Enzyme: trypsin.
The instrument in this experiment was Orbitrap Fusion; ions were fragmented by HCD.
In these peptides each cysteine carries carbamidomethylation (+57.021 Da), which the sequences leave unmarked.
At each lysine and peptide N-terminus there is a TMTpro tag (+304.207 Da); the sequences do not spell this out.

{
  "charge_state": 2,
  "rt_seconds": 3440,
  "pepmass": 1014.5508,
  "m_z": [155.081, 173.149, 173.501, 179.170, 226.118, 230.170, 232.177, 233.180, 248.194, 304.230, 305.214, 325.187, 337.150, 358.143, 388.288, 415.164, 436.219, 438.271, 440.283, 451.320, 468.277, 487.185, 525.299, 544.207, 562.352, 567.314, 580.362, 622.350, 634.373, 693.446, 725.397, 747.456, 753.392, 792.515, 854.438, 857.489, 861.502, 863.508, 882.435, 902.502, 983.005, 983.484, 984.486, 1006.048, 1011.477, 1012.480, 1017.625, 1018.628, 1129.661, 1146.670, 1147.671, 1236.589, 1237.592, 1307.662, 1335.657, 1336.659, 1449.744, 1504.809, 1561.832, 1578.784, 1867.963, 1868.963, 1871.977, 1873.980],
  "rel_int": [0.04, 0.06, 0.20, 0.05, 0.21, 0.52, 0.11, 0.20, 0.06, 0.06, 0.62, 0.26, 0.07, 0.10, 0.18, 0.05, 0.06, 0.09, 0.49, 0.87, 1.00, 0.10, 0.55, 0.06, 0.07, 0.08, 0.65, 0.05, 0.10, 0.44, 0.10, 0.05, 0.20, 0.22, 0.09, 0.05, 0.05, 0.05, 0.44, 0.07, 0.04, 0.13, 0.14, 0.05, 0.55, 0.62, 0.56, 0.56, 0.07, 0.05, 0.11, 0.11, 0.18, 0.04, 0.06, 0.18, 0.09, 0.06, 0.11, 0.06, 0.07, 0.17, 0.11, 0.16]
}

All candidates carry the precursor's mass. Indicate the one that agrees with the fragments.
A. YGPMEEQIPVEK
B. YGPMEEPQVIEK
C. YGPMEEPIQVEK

Choice B (YGPMEEPQVIEK).

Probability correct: 0.99
Ions assigned:
m/z 155.081: int(GP)
m/z 226.118: int(PQ)
m/z 305.214: whole tag
m/z 325.187: int(PQV)
m/z 358.143: int(PME)
m/z 415.164: int(GPME)
m/z 438.271: int(PQVI)
m/z 440.283: a1
m/z 451.320: y1
m/z 468.277: b1
m/z 487.185: int(PMEE)
m/z 525.299: b2
m/z 562.352: y2-H2O
m/z 567.314: int(PQVIE)
m/z 580.362: y2
m/z 622.350: b3
m/z 693.446: y3
m/z 725.397: a4
m/z 753.392: b4
m/z 792.515: y4
m/z 854.438: a5
m/z 882.435: b5
m/z 983.484: a6
m/z 984.486: a6 iso1
m/z 1011.477: b6
m/z 1012.480: b6 iso1
m/z 1017.625: y6
m/z 1018.628: y6 iso1
m/z 1146.670: y7
m/z 1236.589: b8
m/z 1307.662: a9
m/z 1335.657: b9